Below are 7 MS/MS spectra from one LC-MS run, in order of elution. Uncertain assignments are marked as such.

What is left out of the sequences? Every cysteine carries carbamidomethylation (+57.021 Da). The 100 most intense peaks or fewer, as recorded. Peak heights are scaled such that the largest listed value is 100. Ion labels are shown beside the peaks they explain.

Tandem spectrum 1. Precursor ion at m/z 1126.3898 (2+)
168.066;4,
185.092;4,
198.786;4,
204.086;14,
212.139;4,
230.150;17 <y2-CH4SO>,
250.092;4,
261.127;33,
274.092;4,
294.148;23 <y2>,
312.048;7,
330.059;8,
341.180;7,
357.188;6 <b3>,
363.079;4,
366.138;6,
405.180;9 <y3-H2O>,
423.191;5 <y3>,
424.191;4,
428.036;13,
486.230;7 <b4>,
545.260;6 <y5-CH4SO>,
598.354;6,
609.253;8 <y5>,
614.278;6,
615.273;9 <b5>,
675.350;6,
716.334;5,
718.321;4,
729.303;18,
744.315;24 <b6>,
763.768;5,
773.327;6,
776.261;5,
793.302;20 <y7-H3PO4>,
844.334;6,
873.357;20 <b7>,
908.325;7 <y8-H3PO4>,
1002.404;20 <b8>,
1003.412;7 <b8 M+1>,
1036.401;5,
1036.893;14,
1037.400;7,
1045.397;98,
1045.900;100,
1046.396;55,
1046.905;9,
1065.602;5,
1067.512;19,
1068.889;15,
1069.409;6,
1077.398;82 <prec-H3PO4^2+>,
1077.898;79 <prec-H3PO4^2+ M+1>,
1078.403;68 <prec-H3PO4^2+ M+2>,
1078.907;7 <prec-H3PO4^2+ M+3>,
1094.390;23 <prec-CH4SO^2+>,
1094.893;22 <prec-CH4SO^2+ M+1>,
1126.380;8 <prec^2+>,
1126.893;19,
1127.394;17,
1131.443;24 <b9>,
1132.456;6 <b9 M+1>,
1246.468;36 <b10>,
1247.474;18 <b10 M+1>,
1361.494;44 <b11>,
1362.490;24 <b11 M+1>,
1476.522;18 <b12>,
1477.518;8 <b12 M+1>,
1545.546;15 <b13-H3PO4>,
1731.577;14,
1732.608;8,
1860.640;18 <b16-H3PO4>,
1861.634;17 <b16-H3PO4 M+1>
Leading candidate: RAEEEEEEEDDDS[Phospho]GEEM[Oxidation]K [secure, 99%]
Calculated monoisotopic mass: 2250.7631 Da; Cleavages seen: 13 of 17

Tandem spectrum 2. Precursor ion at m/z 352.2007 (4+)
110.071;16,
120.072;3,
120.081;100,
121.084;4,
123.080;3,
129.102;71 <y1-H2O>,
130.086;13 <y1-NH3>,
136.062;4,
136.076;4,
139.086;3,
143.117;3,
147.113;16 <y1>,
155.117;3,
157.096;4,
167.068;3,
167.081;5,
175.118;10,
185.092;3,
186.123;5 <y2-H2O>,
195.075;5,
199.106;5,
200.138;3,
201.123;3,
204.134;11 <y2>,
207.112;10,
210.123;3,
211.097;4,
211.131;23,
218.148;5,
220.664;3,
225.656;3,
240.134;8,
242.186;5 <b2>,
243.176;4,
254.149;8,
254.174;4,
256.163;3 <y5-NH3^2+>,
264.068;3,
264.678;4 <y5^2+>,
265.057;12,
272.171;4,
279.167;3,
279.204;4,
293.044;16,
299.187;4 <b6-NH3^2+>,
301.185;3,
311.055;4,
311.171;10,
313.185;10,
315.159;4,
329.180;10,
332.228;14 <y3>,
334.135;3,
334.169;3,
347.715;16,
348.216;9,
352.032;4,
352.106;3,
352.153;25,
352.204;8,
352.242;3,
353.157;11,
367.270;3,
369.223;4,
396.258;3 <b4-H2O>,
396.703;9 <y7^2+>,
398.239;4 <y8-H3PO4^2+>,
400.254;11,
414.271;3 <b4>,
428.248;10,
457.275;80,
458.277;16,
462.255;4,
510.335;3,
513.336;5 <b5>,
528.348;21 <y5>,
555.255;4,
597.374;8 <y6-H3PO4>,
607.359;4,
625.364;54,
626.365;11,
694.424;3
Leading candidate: LKATVTPS[Phospho]PVKGK [secure, 99%]
Calculated monoisotopic mass: 1404.7742 Da; Cleavages seen: 8 of 12

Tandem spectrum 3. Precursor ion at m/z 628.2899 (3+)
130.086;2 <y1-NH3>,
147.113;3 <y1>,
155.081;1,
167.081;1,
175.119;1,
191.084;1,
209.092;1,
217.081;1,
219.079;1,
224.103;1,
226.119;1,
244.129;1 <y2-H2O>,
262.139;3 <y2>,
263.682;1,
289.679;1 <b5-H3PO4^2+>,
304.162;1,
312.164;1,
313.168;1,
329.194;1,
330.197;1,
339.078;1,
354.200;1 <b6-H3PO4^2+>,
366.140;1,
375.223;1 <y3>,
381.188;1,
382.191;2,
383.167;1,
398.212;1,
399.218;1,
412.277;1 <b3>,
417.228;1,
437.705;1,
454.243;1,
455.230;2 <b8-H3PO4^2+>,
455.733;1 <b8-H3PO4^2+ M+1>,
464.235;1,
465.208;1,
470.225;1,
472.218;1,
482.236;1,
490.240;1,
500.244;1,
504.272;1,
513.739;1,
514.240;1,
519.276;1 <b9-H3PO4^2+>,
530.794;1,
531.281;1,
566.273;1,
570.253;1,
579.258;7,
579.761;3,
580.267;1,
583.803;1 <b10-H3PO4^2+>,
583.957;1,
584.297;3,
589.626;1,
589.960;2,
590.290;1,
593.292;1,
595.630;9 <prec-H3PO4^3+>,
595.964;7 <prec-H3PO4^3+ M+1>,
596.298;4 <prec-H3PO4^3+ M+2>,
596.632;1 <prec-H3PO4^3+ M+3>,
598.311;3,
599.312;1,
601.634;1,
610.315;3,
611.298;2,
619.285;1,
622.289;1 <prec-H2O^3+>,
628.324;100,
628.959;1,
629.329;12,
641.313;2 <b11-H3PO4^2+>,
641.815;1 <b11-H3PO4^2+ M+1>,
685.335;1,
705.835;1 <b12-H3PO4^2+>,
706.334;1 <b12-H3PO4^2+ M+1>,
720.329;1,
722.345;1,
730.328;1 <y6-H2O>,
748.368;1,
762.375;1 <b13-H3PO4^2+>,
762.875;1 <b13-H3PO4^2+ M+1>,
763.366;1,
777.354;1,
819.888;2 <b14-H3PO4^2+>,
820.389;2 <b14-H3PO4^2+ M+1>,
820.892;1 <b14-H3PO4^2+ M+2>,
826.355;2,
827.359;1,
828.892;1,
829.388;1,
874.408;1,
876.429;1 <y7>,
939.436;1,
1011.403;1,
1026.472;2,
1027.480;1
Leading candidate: VRRPS[Phospho]ESDKEDELDK [probable, 95%]
Calculated monoisotopic mass: 1881.8470 Da; Cleavages seen: 5 of 14

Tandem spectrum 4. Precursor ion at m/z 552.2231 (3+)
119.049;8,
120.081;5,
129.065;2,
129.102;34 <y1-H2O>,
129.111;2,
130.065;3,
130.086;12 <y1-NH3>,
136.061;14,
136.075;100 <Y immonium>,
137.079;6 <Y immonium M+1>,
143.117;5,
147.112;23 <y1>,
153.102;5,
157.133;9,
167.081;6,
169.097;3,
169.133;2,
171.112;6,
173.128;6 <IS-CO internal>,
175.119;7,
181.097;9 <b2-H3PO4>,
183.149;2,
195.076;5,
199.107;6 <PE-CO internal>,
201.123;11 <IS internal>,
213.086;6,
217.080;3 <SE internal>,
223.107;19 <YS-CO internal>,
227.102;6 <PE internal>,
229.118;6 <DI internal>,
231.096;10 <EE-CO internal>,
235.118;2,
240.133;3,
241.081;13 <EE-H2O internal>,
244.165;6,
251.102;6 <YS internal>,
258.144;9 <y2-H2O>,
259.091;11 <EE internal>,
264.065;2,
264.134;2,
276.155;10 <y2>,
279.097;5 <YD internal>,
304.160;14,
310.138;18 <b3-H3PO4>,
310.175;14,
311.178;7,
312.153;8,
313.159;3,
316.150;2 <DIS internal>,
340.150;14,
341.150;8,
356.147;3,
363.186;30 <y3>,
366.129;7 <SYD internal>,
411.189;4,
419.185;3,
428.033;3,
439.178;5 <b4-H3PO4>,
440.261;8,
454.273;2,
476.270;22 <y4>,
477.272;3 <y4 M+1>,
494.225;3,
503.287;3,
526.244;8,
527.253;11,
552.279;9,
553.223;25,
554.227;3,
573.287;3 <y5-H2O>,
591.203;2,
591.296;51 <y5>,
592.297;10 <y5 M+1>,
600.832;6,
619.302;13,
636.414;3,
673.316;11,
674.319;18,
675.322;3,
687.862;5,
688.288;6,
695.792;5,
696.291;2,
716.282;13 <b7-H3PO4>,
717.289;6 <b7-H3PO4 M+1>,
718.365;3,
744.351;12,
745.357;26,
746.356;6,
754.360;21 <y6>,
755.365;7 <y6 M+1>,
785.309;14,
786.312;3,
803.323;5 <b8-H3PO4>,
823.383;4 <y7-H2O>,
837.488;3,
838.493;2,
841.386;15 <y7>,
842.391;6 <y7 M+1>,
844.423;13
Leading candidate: T[Phospho]PEEGGYSYDISEK [secure, 98%]
Calculated monoisotopic mass: 1653.6447 Da; Cleavages seen: 7 of 13

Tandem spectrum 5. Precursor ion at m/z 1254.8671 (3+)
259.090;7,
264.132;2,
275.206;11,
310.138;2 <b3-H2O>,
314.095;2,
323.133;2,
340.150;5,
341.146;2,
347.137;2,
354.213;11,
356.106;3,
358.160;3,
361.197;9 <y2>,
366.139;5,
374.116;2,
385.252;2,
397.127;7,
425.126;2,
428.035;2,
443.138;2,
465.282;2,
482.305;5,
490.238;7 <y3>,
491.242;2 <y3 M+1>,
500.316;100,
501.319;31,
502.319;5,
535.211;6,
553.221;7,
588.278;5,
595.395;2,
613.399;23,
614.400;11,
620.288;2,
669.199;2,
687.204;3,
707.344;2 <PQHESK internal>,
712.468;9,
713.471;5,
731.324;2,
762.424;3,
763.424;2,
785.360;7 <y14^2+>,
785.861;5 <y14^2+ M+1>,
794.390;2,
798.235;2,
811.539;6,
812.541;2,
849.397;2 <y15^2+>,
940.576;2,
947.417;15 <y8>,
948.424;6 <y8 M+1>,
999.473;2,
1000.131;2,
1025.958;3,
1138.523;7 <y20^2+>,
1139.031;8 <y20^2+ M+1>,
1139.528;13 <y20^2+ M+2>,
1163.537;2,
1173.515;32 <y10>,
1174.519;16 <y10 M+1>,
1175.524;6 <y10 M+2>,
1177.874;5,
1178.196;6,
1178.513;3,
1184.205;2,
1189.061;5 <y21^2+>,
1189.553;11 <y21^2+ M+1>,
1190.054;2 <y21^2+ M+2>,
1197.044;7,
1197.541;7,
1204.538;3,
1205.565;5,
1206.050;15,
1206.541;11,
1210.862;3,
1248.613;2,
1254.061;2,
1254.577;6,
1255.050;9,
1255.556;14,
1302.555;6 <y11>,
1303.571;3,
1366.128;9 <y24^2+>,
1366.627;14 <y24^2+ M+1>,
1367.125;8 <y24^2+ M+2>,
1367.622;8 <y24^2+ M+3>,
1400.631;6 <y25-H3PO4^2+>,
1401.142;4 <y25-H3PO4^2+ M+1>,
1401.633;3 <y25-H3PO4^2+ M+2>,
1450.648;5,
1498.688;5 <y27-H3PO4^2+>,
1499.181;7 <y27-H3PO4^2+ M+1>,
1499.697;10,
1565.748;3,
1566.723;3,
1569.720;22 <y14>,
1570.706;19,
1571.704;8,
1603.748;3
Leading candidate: ETPSSS[Phospho]PVS[Phospho]PQETPQHESKPGLEPEPSSADEWR [uncertain, 40%]; alternatively ET[Phospho]PSSSPVS[Phospho]PQETPQHESKPGLEPEPSSADEWR [outside chance, 30%]; alternatively ETPS[Phospho]SSPVS[Phospho]PQETPQHESKPGLEPEPSSADEWR [outside chance, 10%]; alternatively ETPSS[Phospho]SPVS[Phospho]PQETPQHESKPGLEPEPSSADEWR [outside chance, 5%]

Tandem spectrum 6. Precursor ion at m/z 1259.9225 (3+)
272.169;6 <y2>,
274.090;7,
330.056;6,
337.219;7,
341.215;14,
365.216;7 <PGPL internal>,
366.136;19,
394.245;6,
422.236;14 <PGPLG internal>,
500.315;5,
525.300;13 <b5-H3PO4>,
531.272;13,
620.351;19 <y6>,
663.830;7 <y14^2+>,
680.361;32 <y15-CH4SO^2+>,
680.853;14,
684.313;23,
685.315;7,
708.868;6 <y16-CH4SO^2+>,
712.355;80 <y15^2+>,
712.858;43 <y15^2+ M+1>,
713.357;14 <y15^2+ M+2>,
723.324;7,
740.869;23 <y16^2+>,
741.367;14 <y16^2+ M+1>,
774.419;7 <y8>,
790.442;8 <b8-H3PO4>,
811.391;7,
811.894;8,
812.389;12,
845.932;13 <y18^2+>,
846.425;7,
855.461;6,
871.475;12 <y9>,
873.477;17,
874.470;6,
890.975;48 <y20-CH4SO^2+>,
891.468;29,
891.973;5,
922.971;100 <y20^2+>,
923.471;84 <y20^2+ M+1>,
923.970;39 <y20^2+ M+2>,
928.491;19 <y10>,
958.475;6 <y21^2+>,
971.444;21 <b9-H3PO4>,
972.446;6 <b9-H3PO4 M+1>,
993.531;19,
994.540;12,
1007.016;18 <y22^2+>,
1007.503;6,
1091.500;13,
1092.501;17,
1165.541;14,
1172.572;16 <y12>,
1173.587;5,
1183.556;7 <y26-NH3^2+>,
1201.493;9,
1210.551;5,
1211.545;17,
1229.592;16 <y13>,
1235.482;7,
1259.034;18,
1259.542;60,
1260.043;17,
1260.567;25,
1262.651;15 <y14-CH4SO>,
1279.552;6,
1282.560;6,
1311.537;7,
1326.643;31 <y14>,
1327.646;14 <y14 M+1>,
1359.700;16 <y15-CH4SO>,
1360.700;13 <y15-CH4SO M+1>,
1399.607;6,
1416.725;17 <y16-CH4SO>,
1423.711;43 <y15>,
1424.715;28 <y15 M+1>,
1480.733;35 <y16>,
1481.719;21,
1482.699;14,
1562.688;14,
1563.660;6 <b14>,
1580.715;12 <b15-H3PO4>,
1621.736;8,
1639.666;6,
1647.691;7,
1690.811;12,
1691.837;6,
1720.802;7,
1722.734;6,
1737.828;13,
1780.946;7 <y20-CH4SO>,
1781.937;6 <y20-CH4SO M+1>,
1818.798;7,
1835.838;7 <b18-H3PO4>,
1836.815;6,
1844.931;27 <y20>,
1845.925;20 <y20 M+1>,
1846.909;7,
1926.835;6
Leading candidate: EKVVS[Phospho]PPAT[Phospho]PDNPADSPAPGPLGPPGPM[Oxidation]GPPGPPGPPR [favoured, 80%]; alternatively EKVVS[Phospho]PPATPDNPADS[Phospho]PAPGPLGPPGPM[Oxidation]GPPGPPGPPR [outside chance, 15%]

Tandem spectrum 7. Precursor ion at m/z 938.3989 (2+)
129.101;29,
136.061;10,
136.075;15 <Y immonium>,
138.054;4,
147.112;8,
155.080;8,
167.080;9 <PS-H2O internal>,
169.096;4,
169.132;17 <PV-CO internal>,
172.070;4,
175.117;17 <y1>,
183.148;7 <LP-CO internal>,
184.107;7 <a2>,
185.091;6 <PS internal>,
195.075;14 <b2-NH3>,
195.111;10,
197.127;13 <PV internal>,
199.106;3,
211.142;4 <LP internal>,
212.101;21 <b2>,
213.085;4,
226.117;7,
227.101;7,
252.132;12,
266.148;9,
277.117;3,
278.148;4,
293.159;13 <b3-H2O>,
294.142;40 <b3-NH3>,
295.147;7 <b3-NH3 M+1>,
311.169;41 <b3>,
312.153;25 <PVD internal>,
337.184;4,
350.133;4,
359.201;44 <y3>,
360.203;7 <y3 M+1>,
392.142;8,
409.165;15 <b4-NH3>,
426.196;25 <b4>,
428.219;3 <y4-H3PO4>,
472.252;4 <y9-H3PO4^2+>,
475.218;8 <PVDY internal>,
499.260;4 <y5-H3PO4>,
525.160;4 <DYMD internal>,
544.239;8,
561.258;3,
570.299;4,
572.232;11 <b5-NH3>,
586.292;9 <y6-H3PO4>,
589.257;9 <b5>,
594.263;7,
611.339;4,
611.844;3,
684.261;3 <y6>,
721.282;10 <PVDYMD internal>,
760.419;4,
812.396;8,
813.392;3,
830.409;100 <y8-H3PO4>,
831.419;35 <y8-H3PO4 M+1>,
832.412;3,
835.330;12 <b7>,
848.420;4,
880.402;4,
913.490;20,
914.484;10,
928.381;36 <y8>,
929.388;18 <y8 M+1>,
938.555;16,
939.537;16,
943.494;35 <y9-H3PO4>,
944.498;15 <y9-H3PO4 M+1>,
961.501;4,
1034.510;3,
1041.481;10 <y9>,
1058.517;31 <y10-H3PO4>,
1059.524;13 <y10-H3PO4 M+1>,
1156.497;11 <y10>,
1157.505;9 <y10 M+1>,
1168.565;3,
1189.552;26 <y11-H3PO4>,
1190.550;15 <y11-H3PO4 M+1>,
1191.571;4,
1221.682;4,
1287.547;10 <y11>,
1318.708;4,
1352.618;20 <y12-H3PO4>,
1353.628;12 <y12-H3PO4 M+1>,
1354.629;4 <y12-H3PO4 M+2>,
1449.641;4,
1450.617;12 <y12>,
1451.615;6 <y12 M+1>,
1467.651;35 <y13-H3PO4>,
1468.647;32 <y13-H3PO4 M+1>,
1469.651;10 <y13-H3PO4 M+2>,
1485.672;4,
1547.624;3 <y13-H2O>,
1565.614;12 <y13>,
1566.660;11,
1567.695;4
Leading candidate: NPVDYMDLPFSAS[Phospho]PSR [secure, 98%]
Calculated monoisotopic mass: 1874.7910 Da; Cleavages seen: 10 of 15

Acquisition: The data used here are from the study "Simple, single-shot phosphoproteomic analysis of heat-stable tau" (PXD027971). Species in the dataset: Macaca mulatta and Rattus norvegicus. Conditions of this sample: material: dorsolateral prefrontal cortex; time: 25.3 years of age; age group: aged; extract: heat-stable fraction, TiO2 phosphopeptide enrichment. Proteolysis: trypsin. The experiment used Q Exactive as its mass spectrometer.